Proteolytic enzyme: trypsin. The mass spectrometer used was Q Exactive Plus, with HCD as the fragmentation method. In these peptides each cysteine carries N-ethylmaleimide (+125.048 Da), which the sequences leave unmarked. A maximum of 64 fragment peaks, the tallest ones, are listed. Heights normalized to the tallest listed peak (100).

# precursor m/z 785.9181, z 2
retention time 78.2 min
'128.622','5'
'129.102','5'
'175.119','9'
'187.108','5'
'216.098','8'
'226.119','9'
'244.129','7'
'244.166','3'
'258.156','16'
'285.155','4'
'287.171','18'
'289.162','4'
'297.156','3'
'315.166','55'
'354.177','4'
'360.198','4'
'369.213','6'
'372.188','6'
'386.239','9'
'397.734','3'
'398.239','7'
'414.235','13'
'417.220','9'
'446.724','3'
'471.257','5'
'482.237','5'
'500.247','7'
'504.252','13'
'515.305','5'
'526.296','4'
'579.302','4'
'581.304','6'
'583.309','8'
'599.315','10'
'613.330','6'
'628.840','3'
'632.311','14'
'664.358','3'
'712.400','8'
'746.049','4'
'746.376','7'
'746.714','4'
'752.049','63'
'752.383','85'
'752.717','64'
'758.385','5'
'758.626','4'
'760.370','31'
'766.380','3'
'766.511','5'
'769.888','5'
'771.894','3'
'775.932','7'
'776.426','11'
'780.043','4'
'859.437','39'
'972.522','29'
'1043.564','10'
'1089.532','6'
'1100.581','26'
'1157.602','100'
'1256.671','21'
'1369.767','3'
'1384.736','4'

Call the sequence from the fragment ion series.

With m/z 785.9181 and charge 2+, the precursor has a neutral mass of 1569.822 Da.

y ladder, read from the C-terminal end, beginning with water plus a proton (19.018):
y1 175.119: +156.101 = R
y2 289.162: +114.043 = N
y3 360.198: +71.036 = A
y4 417.220: +57.022 = G
y5 504.252: +87.032 = S
y6 632.311: +128.059 = Q
y7 760.370: +128.059 = Q
y8 859.437: +99.067 = V
y9 972.522: +113.085 = L/I
y10 1043.564: +71.042 = A
y11 1100.581: +57.017 = G
y12 1157.602: +57.021 = G
y13 1256.671: +99.069 = V
y? 1384.736: +128.065 = a gap that could be Q, or A + G
Last y ion to MH+: 186.09 = a gap that could be W, or S + V

b series read N-terminus first; origin at a proton (1.007):
b2 187.108: +186.101 = a gap that could be S + V
b3 244.129: +57.021 = G
b4 315.166: +71.037 = A
b5 414.235: +99.069 = V
b6 471.257: +57.022 = G
b? 599.315: +128.058 = a gap that could be Q, or A + G
b? 712.400: +113.085 = L/I

So far the sequence reads [186.101 Da]GAVGGALVQQSGANR, with masses in place of the unread parts. Mass does not tell L from I, so L stands for either.

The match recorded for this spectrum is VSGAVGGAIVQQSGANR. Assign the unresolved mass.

186.101 = VS (calculated 186.100)
The whole peptide comes to 1569.822 Da, against 1569.822 measured.

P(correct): 99%
Matched peaks: y1 175.119 | b2 187.108 | int(QS) 216.098 | b3-H2O 226.119 | b3 244.129 | int(GAVG) 285.155 | a4 287.171 | y2 289.162 | b4-H2O 297.156 | b4 315.166 | y3 360.198 | a5 386.239 | b5 414.235 | y4 417.220 | b6 471.257 | y5 504.252 | y12++ 579.302 | b8-H2O 581.304 | b8 599.315 | y13++ 628.840 | y6 632.311 | y14++ 664.358 | b9 712.400 | y7 760.370 | y8 859.437 | y9 972.522 | y10 1043.564 | y11 1100.581 | y12 1157.602 | y13 1256.671 | y15 1384.736